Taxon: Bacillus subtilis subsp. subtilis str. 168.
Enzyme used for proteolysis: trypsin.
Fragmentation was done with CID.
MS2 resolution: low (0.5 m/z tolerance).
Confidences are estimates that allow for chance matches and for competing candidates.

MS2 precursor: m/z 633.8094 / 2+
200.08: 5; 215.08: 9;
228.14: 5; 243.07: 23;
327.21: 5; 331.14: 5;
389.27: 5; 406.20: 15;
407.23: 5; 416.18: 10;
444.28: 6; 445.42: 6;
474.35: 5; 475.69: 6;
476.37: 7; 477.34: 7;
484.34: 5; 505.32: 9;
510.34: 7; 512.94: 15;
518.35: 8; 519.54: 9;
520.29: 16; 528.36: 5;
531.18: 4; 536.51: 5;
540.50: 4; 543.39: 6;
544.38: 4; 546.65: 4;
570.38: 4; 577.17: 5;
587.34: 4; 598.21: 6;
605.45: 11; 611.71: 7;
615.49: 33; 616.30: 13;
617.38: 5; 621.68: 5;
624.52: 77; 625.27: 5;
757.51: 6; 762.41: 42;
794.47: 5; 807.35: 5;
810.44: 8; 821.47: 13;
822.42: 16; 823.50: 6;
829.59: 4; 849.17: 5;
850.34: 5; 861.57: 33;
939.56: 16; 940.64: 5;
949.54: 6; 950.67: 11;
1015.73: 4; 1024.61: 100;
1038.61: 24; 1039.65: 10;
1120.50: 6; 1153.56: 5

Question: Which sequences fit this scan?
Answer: LEYVEDEIEK
Confidence in the match: 99%
Not ruled out: none

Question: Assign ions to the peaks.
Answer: 215.08 [a2] | 243.07 [b2] | 389.27 [y3] | 406.20 [b3] | 407.23 [b3 iso1] | 477.34 [a4] | 505.32 [b4] | 512.94 [y8(2+)] | 518.35 [y4] | 624.52 [p-H2O(2+)] | 762.41 [y6] | 861.57 [y7] | 1024.61 [y8] | 1120.50 [b9] | 1153.56 [y9]

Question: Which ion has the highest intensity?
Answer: Ion: y8. m/z: 1024.61. Corresponds to the last 8 residues (YVEDEIEK), charge 1+.